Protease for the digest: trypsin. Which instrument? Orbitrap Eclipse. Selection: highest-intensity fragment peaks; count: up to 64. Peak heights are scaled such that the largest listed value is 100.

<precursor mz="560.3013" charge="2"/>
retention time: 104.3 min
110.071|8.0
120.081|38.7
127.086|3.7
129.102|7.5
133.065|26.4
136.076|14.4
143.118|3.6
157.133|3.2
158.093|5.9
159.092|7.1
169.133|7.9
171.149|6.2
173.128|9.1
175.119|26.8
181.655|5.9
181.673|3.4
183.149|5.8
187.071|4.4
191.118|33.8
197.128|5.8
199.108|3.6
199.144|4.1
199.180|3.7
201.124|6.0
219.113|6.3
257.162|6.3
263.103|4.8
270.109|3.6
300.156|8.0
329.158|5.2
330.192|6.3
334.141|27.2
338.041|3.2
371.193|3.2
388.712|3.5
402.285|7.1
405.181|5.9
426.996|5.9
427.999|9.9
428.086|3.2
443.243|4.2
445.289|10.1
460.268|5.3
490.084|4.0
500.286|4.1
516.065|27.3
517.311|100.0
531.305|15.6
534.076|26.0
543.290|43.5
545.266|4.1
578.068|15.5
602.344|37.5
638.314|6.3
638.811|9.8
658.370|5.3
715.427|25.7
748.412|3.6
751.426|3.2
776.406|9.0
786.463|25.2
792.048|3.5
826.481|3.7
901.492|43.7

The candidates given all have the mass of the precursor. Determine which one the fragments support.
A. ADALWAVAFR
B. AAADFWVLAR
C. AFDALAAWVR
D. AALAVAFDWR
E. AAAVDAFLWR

Best fit: C

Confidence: very high
Matched peaks:
mz,ion
175.119,y1
460.268,y3
531.305,y4
602.344,y5
715.427,y6
786.463,y7
901.492,y8
219.113,b2
334.141,b3
405.181,b4
158.093,y1-NH3
257.162,y2-NH3
443.243,y3-NH3
191.118,a2
300.156,internal DAL
371.193,internal DALA
120.081,F immonium
159.092,W immonium